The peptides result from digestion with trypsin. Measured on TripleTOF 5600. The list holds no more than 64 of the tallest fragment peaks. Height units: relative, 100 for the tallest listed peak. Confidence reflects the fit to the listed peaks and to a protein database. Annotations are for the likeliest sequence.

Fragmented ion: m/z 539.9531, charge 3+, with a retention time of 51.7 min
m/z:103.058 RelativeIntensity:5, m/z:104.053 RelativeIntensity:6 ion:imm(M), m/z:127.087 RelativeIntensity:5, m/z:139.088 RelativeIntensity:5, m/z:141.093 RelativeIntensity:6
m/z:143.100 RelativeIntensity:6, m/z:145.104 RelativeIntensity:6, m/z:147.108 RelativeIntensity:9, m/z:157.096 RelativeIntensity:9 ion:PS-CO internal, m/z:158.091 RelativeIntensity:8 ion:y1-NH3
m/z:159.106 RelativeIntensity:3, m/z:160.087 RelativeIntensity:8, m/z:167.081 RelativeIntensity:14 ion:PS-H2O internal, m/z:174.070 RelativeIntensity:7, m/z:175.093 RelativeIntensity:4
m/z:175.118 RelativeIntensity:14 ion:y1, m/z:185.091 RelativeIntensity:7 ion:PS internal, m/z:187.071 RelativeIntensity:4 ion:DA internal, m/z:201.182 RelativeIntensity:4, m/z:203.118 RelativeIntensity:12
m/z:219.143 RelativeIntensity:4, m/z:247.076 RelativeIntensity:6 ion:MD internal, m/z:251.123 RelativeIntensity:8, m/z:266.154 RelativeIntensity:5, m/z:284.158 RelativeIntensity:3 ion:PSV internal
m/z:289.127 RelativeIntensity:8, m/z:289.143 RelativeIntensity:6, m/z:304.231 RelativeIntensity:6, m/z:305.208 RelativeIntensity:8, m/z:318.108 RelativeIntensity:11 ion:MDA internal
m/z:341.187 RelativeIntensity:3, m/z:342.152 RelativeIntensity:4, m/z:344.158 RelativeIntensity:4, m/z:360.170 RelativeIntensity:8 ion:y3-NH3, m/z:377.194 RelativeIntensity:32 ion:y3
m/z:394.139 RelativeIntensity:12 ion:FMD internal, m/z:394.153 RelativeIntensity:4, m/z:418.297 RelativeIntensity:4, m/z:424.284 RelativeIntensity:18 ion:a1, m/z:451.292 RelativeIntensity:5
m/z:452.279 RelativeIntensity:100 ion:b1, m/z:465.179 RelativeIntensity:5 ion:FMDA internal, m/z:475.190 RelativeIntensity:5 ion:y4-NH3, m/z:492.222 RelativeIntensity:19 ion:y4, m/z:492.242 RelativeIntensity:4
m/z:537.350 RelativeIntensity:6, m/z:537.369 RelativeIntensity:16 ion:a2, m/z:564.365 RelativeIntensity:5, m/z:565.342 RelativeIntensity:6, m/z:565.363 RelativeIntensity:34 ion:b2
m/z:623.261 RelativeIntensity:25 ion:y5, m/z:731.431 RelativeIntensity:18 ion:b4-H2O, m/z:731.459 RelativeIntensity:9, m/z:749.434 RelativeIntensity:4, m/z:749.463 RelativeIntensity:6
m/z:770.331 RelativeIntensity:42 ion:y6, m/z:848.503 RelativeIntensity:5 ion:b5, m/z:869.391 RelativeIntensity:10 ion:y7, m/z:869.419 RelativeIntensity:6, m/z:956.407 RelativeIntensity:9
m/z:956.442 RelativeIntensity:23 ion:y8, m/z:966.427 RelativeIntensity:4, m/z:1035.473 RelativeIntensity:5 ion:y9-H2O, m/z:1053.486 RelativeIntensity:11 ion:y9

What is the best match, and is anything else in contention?
  (+304.21)-FLPSVFMDAMR (confidence 99%)

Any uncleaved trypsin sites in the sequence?
The peptide contains none.